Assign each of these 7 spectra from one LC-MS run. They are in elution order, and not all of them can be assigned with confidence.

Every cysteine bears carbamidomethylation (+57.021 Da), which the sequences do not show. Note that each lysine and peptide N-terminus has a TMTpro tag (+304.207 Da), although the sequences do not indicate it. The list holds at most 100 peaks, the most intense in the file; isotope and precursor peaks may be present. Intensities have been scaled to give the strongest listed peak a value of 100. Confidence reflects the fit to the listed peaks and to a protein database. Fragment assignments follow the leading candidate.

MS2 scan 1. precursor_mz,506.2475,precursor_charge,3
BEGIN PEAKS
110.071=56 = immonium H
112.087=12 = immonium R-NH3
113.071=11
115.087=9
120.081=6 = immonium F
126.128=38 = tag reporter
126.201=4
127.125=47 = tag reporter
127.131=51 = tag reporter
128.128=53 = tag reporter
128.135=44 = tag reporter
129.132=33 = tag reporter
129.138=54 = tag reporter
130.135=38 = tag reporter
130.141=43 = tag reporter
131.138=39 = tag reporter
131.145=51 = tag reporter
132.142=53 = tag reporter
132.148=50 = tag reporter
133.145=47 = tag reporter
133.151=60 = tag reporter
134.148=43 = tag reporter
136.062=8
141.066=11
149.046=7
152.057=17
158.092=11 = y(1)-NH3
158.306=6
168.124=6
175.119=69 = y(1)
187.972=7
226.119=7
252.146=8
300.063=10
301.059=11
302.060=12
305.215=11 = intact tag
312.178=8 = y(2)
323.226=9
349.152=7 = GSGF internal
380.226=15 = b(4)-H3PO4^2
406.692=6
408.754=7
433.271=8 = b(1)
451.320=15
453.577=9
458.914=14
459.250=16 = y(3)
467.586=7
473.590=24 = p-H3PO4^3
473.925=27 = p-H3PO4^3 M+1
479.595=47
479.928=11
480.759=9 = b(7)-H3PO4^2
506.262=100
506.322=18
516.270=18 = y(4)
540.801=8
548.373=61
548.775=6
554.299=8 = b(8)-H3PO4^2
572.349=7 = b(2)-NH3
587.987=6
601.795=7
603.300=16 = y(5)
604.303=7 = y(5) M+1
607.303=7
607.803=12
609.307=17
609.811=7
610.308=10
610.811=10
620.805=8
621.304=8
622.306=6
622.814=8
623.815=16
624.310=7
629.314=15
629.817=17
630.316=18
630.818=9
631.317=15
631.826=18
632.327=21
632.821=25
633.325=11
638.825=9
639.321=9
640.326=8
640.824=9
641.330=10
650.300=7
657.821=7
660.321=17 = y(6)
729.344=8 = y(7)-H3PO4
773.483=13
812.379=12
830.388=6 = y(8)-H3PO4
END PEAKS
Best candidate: QRTS[+79.9663]GSGFHR (80%); alternatively QRT[+79.9663]SGSGFHR (5%)
Same sequence; the site is what is uncertain.

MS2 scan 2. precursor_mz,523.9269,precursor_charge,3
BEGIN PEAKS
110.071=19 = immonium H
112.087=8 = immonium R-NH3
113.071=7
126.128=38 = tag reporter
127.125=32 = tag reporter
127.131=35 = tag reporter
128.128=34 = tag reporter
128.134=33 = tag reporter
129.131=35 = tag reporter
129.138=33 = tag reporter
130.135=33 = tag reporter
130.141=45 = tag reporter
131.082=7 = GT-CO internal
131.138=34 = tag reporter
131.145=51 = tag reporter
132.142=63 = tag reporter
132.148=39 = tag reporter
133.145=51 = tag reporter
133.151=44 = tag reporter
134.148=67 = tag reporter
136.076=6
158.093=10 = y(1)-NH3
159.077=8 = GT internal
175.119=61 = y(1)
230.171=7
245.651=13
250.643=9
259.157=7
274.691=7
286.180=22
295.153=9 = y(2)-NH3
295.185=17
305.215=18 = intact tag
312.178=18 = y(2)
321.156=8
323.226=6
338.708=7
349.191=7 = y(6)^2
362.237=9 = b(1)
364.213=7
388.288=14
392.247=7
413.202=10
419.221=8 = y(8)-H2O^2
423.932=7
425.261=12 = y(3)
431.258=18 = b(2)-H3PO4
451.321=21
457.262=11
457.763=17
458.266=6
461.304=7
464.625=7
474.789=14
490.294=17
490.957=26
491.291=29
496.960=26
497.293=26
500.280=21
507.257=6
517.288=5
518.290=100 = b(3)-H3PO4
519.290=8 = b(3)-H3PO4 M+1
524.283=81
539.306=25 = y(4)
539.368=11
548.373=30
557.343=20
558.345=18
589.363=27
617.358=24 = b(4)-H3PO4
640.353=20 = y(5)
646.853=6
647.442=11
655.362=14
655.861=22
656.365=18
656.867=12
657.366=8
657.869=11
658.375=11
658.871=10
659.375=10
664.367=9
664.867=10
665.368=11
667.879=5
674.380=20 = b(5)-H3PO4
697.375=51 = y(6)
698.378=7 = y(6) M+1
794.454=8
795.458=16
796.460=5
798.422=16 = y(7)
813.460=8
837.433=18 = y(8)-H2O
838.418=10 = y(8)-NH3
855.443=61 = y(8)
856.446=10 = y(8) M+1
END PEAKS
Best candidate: GS[+79.9663]SVGTGTNLHR (85%); alternatively GSS[+79.9663]VGTGTNLHR (10%)
Same sequence; the site is what is uncertain.
Explained intensity: 61%

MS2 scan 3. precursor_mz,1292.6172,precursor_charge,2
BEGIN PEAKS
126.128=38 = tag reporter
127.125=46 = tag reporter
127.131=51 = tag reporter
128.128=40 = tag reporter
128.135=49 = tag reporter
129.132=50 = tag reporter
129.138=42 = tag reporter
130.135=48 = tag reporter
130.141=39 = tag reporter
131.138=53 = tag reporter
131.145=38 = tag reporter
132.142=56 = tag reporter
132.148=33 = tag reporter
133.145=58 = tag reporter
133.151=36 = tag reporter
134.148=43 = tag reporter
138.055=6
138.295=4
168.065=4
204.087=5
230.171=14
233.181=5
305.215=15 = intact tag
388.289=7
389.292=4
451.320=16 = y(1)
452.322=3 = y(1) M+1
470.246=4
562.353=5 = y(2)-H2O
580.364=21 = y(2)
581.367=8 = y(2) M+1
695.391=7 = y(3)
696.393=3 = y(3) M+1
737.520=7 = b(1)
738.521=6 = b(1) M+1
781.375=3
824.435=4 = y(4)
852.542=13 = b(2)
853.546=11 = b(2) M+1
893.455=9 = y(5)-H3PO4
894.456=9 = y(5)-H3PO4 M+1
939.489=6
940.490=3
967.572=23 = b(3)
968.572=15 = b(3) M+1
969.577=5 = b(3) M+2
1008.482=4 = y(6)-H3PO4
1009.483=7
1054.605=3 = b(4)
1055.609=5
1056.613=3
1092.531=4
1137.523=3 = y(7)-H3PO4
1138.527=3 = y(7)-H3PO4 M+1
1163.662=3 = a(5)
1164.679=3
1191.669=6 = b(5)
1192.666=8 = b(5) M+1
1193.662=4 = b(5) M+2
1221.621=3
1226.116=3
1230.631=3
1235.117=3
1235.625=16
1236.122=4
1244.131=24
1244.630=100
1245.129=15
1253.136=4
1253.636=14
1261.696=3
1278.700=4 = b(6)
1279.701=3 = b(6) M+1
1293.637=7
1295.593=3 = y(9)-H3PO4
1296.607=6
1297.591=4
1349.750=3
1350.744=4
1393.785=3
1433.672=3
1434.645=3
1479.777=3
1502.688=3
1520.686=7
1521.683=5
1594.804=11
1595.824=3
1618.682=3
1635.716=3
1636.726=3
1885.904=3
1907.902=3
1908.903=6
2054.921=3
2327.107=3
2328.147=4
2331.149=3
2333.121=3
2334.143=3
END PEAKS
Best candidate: KDDSHSAEDS[+79.9663]EDEK (98%)
Explained intensity: 71%

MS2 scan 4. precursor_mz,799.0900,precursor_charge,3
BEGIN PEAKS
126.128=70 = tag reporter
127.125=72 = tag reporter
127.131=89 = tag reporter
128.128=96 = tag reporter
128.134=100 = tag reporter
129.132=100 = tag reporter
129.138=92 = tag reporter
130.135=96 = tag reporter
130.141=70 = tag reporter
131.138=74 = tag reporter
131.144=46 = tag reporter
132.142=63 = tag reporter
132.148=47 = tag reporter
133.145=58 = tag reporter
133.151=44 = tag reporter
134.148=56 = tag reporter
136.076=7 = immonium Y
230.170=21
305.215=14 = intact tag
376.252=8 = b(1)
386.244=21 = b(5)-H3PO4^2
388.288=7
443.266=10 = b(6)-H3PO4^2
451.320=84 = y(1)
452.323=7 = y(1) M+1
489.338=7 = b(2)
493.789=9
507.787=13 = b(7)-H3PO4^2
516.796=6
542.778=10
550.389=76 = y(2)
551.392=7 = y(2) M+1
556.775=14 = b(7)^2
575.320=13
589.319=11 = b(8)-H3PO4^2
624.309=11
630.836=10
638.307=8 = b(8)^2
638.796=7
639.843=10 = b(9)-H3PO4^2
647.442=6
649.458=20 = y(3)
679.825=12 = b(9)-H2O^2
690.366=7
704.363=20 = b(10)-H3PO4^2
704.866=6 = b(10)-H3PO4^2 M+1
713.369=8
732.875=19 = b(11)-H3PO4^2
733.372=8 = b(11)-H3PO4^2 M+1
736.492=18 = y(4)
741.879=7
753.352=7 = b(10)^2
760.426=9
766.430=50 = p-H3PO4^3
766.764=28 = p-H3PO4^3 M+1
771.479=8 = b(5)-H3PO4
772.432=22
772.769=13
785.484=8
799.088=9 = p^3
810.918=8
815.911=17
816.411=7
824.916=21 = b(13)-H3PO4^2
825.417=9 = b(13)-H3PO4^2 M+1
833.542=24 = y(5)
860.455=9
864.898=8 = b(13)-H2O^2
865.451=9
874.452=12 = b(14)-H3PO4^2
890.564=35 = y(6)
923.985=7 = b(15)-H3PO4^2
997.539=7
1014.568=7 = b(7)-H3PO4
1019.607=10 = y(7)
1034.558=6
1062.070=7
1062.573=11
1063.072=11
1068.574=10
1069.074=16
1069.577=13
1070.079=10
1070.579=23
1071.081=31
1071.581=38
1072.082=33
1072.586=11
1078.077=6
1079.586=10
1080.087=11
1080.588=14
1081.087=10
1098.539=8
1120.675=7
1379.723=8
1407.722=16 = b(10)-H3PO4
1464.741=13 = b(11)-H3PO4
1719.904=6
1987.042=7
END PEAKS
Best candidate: AIRGS[+79.9663]NEYTEGPSVVK (99%)
Explained intensity: 77%

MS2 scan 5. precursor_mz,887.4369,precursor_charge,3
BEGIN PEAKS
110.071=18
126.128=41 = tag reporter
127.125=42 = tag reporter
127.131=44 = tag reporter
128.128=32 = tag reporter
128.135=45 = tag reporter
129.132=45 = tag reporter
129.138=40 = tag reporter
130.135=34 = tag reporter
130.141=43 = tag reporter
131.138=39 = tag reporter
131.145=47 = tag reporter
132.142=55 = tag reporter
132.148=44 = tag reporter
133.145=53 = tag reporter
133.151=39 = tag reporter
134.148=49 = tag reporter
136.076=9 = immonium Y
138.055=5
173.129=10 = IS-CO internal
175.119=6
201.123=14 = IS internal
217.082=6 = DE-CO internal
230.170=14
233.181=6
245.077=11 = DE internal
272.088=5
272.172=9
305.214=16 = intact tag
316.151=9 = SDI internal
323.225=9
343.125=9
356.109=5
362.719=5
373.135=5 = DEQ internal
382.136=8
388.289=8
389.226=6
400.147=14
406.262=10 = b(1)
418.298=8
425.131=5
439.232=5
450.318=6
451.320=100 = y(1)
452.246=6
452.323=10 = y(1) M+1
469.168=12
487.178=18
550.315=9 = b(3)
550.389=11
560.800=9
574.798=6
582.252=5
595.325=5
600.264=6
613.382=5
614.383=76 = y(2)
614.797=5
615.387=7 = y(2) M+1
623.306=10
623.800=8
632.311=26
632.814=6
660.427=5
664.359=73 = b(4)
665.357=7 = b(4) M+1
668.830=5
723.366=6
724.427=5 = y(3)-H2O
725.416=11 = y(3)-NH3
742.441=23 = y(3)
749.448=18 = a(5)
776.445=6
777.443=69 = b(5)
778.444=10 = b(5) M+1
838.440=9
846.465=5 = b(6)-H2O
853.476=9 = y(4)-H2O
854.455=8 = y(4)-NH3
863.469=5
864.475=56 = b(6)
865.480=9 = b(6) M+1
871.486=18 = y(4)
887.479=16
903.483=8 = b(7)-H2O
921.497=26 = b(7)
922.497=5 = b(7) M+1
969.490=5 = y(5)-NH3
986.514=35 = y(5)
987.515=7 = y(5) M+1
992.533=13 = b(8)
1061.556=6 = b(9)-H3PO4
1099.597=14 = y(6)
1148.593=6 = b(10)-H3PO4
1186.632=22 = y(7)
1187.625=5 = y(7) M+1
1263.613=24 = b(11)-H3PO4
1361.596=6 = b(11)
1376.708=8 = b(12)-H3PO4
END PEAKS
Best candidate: TGSNISGAS[+79.9663]SDISLDEQYK (65%); alternatively TGSNISGASS[+79.9663]DISLDEQYK (30%)
Same sequence; the site is what is uncertain.

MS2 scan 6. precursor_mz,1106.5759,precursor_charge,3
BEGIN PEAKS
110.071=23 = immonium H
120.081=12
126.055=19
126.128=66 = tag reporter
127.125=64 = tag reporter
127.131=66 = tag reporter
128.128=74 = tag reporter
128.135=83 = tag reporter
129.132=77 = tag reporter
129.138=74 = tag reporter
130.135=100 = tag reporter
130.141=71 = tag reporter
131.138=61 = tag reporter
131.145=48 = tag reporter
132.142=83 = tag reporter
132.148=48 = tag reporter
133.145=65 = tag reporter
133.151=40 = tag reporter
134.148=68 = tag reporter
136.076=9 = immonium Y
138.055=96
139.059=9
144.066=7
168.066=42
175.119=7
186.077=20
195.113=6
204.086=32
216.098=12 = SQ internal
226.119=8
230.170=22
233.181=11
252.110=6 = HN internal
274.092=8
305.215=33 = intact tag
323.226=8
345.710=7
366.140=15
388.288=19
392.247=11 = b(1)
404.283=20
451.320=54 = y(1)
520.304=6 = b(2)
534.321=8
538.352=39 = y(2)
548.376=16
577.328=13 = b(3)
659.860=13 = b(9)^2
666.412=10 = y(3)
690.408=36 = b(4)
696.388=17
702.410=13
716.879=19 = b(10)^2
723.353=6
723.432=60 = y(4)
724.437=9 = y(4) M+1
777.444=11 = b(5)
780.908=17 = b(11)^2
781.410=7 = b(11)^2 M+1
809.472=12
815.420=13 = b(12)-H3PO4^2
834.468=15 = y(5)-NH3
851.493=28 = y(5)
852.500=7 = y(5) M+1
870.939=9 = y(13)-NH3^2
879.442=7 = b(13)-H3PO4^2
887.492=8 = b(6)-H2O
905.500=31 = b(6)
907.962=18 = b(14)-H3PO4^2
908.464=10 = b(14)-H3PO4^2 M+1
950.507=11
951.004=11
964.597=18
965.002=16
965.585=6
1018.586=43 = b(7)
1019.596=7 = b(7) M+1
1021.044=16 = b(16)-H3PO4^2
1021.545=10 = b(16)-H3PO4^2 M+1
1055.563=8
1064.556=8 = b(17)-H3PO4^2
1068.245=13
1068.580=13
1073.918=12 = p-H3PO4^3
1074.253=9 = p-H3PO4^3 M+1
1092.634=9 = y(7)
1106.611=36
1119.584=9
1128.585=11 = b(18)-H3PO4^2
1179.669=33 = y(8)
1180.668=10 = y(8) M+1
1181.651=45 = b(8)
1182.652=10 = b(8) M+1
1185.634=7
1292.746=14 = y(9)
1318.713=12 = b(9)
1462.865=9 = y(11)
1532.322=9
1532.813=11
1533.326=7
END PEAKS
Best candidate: SQGLSQLYHNQS[+79.9663]QGLLSQLQGQSK (99%)
Explained intensity: 75%

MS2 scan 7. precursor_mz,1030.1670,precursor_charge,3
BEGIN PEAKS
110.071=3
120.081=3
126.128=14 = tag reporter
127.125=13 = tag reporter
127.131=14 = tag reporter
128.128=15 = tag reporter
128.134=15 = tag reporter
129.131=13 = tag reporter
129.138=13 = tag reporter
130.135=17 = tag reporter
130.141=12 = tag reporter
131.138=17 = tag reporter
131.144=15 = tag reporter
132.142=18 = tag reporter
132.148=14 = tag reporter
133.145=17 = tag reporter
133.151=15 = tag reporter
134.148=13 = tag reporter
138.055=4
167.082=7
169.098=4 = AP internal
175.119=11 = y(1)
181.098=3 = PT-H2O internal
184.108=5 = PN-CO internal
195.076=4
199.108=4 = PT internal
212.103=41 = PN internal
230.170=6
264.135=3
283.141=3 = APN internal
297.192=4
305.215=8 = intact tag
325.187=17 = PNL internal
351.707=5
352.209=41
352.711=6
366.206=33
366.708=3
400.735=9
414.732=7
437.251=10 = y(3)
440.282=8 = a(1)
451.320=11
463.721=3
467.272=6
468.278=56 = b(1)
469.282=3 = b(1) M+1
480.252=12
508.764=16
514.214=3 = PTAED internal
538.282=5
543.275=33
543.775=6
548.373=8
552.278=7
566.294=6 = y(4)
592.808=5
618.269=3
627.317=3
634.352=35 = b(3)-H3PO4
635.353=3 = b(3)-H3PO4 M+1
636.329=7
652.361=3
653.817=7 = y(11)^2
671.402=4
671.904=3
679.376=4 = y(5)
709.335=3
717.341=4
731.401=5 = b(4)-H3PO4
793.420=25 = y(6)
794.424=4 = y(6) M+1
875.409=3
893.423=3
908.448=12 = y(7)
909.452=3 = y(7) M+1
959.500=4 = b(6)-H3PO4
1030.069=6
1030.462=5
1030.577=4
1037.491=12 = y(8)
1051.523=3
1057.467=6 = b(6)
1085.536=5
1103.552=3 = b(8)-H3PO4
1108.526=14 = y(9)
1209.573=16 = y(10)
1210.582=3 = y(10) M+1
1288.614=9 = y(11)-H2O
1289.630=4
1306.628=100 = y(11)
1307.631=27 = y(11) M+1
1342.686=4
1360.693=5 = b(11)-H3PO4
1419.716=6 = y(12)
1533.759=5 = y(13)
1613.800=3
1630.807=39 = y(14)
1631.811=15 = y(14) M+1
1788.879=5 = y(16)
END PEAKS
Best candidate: YPS[+79.9663]PPMGSVSAPNLPTAEDNLEYVR (90%)
Explained intensity: 71%

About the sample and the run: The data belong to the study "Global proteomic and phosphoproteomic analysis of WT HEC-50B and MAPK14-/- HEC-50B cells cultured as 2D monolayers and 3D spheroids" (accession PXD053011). The sample analysed here came from Homo sapiens. Sample conditions: strain: HEC-50B; material: cells; time: 12 days culture; extract: phosphopeptides (Fe-NTA enrichment); mixed conditions: wild type and MAPK14 knockout, 2D monolayer and 3D spheroid; fraction: 3. Proteins were proteolysed with trypsin. Mass spectrometer Orbitrap Exploris 480, fragmentation HCD.